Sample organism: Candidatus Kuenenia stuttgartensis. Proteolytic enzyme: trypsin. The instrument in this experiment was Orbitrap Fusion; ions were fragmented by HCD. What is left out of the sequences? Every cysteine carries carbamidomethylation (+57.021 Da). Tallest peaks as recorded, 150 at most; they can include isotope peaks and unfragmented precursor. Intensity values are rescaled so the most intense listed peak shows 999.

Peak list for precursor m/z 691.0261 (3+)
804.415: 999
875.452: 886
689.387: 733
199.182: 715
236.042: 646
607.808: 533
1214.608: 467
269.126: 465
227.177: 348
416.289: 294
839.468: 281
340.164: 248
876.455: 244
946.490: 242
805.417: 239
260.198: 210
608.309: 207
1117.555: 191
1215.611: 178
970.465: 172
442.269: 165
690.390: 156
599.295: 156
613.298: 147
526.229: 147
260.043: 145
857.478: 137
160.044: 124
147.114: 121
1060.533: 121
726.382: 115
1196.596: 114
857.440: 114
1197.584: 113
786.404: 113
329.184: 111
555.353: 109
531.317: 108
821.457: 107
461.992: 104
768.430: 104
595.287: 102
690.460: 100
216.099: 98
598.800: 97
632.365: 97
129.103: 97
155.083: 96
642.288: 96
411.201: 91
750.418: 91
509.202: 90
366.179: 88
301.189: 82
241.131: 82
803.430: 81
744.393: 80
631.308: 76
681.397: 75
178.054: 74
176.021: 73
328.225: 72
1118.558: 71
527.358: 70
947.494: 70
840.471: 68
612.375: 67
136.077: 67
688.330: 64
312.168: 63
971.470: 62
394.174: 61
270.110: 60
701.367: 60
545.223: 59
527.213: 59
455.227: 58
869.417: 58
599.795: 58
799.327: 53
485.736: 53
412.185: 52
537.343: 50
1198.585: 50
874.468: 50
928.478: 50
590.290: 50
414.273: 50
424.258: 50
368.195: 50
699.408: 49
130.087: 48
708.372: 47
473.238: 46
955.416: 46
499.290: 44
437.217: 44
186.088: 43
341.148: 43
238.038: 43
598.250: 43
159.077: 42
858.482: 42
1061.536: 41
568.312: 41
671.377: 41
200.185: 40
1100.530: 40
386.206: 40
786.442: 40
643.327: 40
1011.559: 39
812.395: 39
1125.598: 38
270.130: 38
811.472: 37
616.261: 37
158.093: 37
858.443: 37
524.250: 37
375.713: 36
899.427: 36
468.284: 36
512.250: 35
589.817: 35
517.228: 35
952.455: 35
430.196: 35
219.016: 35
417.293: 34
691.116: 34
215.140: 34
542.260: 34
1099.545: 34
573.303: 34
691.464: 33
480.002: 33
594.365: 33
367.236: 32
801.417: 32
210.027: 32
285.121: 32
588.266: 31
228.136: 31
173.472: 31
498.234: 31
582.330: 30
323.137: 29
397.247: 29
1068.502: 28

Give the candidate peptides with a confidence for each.
LITGGLGSSAPGNAAN(deam)GTDGVLK - very strong

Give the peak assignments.
ion	m/z
y1	147.114
y2	260.198
y4	416.289
y5	531.317
y6	632.365
y7	689.387
y8	804.415
y9	875.452
y10	946.490
y11	1060.533
y12	1117.555
y13	1214.608
y13(2+)	607.808
y14(2+)	643.327
b2	227.177
b3	328.225
b5	442.269
b6	555.353
b7	612.375
b8	699.408
b9	786.442
b10	857.478
b12	1011.559
b13	1125.598
y1-18	129.103
y1-17	130.087
y7-18	671.377
y8-18	786.404
y9-18	857.440
y10-18	928.478
y12-18	1099.545
y12-17	1100.530
y13-18	1196.596
y13-17	1197.584
y13-18(2+)	598.800
y13-17(2+)	599.295
b4-18	367.236
b5-18	424.258
b6-18	537.343
b7-18	594.365
b8-18	681.397
b9-18	768.430
b10-18	839.468
a2	199.182
a5	414.273
a6	527.358
internal-PG	155.083
internal-NA-28	158.093
internal-TG	159.077
internal-NA	186.088
internal-IT	215.140
internal-TGG	216.099
internal-GGL	228.136
internal-PGN	269.126
internal-ITGG	329.184
internal-APGN	340.164
internal-PGNAA	411.201
internal-PGNAAN(deam)	526.229
a2+i	200.185
internal-PGN+i	270.130
y4+i	417.293
y13-17(2+)+i	599.795
y13(2+)+i	608.309
y7+i	690.390
y8+i	805.417
b10-18+i	840.471
y9-18+i	858.443
b10+i	858.482
y9+i	876.455
y10+i	947.494
y11+i	1061.536
y12+i	1118.558
y13-17+i	1198.585
y13+i	1215.611

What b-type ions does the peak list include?
b2, b3, b5, b6, b7, b8, b9, b10, b12 and b13.

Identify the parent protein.
S-layer protein (KsCSTR_09970, A0A6G7GLF5, Kuenenia stuttgartiensis), residues 139 to 161.

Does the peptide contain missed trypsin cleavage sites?
It has none.